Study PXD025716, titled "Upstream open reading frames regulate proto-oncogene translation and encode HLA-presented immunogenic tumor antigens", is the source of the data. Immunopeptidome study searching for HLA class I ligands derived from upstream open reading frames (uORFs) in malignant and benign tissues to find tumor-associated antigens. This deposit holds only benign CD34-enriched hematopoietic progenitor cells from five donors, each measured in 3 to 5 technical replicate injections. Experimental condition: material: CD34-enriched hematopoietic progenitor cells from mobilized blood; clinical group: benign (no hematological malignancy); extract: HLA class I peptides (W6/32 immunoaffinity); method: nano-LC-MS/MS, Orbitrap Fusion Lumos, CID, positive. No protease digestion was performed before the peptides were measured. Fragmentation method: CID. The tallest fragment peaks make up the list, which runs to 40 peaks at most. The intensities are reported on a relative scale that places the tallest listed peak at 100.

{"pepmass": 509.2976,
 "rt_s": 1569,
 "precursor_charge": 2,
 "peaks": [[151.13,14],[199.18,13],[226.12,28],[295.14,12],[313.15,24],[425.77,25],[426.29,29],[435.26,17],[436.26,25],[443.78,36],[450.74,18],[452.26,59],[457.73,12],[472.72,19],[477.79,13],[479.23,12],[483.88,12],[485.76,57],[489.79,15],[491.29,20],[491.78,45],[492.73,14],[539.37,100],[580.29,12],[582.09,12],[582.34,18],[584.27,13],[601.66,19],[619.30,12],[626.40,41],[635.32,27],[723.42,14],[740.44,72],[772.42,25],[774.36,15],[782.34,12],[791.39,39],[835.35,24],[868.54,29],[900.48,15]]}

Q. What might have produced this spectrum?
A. GRLVLSNKM
Certainty: firm, 99%

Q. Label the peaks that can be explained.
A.
m/z 479.23: y4
m/z 426.29: b4
m/z 539.37: b5
m/z 626.40: b6
m/z 740.44: b7
m/z 868.54: b8
m/z 723.42: b7-NH3
m/z 425.77: b8-H2O²⁺

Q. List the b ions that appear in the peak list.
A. b4, b5, b6, b7 and b8.

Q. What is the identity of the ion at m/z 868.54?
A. mz=868.54; ion=b8; description=the first 8 residues (GRLVLSNK), charge 1+

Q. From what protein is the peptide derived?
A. Protein CASP (CUX1, Q13948), residues 608 to 616.